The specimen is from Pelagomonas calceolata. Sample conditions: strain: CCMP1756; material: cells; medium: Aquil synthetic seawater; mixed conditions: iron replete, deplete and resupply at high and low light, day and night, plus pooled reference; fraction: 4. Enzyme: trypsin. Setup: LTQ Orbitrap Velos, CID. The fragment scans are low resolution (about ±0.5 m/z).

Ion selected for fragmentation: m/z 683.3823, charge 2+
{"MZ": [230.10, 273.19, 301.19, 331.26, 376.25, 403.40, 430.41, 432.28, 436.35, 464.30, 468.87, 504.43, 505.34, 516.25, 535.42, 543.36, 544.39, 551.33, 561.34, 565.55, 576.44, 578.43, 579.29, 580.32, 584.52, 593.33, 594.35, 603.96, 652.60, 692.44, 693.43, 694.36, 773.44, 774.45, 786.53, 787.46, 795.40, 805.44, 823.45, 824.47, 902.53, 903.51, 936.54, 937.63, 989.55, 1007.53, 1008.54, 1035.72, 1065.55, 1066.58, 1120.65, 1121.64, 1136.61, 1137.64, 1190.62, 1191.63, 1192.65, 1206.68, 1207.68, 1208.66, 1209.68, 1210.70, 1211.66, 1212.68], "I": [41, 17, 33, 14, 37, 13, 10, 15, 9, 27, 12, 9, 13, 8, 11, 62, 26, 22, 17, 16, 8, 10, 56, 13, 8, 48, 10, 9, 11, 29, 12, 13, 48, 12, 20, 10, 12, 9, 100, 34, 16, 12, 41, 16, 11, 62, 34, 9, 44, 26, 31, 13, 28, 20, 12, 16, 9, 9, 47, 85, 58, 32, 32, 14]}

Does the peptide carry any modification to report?
Yes. To be listed: a TMT 6/10/11-plex tag on the N-terminus.

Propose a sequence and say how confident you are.
#1 [TMT6plex]-AYETELALAR: high, 99%

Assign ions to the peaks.
m/z 430.41: y4
m/z 543.36: y5
m/z 773.44: y7
m/z 902.53: y8
m/z 1065.55: y9
m/z 301.19: b1
m/z 464.30: b2
m/z 593.33: b3
m/z 694.36: b4
m/z 823.45: b5
m/z 936.54: b6
m/z 1007.53: b7
m/z 1120.65: b8
m/z 1191.63: b9
m/z 805.44: b5-18
m/z 989.55: b7-18
m/z 273.19: a1
m/z 436.35: a2
m/z 795.40: a5
m/z 544.39: y5 iso1
m/z 594.35: b3 iso1
m/z 774.45: y7 iso1
m/z 824.47: b5 iso1
m/z 903.51: y8 iso1
m/z 937.63: b6 iso1
m/z 1008.54: b7 iso1
m/z 1066.58: y9 iso1
m/z 1121.64: b8 iso1
m/z 1192.65: b9 iso1

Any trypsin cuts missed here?
It has none.